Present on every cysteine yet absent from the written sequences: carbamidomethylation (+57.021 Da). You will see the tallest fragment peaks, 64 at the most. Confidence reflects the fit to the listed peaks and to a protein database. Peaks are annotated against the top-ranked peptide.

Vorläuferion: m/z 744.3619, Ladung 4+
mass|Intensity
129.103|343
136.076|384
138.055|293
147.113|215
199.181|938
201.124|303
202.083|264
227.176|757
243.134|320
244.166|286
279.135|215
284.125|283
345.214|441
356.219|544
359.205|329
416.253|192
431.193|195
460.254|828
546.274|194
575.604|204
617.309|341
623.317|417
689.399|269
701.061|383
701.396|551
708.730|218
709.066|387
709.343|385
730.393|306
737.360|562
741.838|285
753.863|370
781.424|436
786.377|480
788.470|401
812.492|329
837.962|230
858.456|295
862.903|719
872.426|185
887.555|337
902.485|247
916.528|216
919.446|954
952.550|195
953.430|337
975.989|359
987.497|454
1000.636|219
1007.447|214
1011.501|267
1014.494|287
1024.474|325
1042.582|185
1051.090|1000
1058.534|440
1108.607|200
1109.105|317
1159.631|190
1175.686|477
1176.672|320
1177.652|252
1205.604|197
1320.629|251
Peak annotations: 359.205 = y3 +SPR, 460.254 = y4 +T, 623.317 = y5 +Y, 737.360 = y6 +N, 953.430 = y8 +SE, 1024.474 = y9 +A, 741.838 = b12²⁺, 862.903 = b14²⁺ +IE, 575.604 = b14³⁺, 919.446 = b15²⁺ +L, 975.989 = b16²⁺ +I, 1011.501 = b17²⁺ +A, 1007.447 = y9-NH3, 617.309 = y11-NH3²⁺, 284.125 = b3-CH4SO, 356.219 = internal IEL, 136.076 = immonium Y
Candidate peptides:
1. AM[Oxidation]EQEVVRQEEHIELIASENYTSPR | fairly high, 90%
Mods: oxidation on M2
Formula: C125H200N36O46S
Precursor error: +1.6 ppm
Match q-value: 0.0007
Residues whose order the peaks leave open: A1-H12, I13-E14, S18-E19, S23-R25

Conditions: Peptides were generated by digestion with trypsin. The spectra come from Orbitrap Fusion Lumos, and fragmentation was by HCD.